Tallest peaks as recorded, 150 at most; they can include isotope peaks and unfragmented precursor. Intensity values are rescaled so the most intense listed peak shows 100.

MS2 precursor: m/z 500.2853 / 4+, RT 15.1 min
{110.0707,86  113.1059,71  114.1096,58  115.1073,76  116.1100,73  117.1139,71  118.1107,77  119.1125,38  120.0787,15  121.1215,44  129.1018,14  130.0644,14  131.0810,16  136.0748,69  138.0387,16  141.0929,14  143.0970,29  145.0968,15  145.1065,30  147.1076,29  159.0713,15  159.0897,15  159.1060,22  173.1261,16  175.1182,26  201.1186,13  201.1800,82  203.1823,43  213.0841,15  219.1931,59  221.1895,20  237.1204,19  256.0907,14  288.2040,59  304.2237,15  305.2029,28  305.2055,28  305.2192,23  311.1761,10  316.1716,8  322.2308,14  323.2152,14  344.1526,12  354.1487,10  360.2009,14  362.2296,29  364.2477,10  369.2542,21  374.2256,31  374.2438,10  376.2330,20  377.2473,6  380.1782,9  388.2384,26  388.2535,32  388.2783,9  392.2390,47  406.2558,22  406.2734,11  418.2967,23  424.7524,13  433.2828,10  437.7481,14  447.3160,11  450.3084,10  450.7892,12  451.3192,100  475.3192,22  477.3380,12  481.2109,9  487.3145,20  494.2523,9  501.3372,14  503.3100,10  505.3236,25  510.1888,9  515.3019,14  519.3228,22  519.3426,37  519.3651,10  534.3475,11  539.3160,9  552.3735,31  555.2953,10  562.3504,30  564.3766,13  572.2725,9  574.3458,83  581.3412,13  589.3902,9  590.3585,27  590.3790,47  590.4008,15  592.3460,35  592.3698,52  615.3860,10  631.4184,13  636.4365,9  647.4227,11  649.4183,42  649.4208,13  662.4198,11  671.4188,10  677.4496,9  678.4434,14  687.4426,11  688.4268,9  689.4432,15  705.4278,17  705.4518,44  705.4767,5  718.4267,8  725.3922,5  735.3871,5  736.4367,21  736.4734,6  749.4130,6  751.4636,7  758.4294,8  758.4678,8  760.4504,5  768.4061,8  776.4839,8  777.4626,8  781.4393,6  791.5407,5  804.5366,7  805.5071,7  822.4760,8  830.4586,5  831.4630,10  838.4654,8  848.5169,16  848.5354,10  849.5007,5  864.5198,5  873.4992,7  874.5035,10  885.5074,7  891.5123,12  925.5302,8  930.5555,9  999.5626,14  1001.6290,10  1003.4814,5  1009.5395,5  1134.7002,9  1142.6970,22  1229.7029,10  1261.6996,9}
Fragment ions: 451.32 -> y1 +K[iTRAQ8plex] | 552.37 -> y2 +T | 649.42 -> y3 +P | 736.44 -> y4 +S | 1009.54 -> y7 +DGT | 392.24 -> b1 +[iTRAQ8plex]-S | 505.32 -> b2 +I | 592.37 -> b3 +S | 705.45 -> b4 +I | 534.35 -> y2-H2O | 631.42 -> y3-H2O | 718.43 -> y4-H2O | 487.31 -> b2-H2O | 574.35 -> b3-H2O | 687.44 -> b4-H2O | 364.25 -> a1 | 477.34 -> a2 | 564.38 -> a3 | 677.45 -> a4 | 113.11 -> reporter | 114.11 -> reporter | 115.11 -> reporter | 116.11 -> reporter | 117.11 -> reporter | 118.11 -> reporter | 119.11 -> reporter | 121.12 -> reporter
Peptide: [iTRAQ8plex]-SISIVGGADGTSPTK[iTRAQ8plex]
Match confidence: 0.99
Modifications: an iTRAQ 8-plex tag on the N-terminus and an iTRAQ 8-plex tag on K15
Elemental formula: C72[13C]14H148N22[15N]2O29
Monoisotopic mass: 1997.1254 Da
Intensity explained: 34%
Bond coverage: 9 of 14
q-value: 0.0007
Taxon: Arachis hypogaea

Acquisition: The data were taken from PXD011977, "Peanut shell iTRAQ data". Taxon: Arachis hypogaea. Sample details: run type: fraction series; material: shell; extract: high-pH reversed-phase peptide fraction; itraq channels: mixed treatment conditions. Digestion was done with trypsin. These spectra were measured on TripleTOF 5600.